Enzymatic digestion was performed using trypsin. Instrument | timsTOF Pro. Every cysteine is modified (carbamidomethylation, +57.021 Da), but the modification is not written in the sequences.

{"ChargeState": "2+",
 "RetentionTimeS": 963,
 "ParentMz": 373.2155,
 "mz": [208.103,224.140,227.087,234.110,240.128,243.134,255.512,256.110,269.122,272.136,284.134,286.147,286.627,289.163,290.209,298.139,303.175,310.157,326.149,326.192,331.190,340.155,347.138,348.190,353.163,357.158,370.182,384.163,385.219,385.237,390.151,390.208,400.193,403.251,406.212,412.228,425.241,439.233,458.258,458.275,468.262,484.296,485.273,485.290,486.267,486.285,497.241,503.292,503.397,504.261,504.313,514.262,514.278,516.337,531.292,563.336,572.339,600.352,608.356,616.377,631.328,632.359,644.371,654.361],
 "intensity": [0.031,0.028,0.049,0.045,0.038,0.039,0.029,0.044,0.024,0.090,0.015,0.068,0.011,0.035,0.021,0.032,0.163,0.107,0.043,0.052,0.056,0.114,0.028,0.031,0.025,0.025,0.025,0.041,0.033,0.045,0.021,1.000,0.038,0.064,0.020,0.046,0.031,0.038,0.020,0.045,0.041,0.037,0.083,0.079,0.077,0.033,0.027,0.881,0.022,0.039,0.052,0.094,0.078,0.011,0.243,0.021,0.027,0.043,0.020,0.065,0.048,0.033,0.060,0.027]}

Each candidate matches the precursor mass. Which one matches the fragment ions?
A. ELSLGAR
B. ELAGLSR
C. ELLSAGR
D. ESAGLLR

ELLSAGR (C). Looking at matched b and y ions, we get 4 for A, 3 for B, 6 for C and 1 for D.

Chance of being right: 99%
Ions assigned:
303.175 → y3
390.208 → y4
503.292 → y5
616.377 → y6
243.134 → b2
514.278 → b5
286.147 → y3-NH3
485.290 → y5-H2O
486.267 → y5-NH3
425.241 → b4-H2O